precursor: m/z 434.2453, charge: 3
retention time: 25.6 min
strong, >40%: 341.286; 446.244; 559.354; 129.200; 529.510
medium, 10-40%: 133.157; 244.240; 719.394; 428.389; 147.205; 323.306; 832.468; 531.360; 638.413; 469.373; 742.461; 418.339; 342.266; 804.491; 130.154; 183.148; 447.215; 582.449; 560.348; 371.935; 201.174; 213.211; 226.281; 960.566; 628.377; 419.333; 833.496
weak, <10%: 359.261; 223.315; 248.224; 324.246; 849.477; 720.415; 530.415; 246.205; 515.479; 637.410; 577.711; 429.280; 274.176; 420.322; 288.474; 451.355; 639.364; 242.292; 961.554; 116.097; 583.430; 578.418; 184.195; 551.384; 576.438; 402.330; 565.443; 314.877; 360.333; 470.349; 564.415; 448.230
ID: RMASLC[+57.0215]LKPPK, tentative, 60%
Peak identities: none

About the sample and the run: Recorded for this sample: run type: standard. The fragmentation method was HCD. Material: synthetic peptides.